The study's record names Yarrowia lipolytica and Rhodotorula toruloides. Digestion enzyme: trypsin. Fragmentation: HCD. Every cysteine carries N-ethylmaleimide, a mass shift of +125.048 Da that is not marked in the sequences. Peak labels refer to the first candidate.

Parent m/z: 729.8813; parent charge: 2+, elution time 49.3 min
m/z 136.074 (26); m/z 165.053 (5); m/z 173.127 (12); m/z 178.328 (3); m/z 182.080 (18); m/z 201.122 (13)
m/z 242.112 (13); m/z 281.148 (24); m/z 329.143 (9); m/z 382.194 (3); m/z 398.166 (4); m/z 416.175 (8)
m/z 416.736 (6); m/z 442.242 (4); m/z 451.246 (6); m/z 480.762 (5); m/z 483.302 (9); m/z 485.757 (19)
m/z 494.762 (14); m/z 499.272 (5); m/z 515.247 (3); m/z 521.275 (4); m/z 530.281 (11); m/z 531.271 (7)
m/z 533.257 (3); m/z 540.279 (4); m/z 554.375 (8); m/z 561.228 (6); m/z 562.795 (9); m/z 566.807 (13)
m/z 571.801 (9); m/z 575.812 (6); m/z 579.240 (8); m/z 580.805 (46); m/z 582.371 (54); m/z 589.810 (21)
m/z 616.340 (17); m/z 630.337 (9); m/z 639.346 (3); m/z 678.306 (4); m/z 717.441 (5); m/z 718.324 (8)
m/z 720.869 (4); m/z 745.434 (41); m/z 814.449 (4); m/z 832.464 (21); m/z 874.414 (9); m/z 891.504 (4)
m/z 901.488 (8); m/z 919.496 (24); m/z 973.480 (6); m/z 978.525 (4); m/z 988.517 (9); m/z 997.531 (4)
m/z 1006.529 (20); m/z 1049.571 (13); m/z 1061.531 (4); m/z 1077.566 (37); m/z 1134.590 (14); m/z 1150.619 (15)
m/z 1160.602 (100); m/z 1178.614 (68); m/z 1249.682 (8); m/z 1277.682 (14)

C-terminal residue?
Residue: tyrosine (Y).

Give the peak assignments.
mz,ion
1160.602,b11-H2O
1178.614,b11
582.371,b5
580.805,b11-H2O(2+)
745.434,b6
1077.566,b10
136.074,Imm-Y
281.148,y2
919.496,b8
589.810,b11(2+)
832.464,b7
1006.529,b9
182.080,y1
1150.619,a11
494.762,b9-H2O(2+)
1277.682,b12
201.122,internal TV
1049.571,a10
173.127,internal TV-CO
530.281,b10-H2O(2+)
988.517,b9-H2O
483.302,b4
630.337,b12-H2O(2+)
901.488,b8-H2O
1249.682,a12
554.375,a5
416.736,b7(2+)
451.246,b8-H2O(2+)
717.441,a6
720.869,parent-H2O(2+)
891.504,a8
814.449,b7-H2O
382.194,y3
639.346,b12(2+)

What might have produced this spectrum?
VRNLVYSSSATVY
How sure: 0.99
Other possibilities: nothing close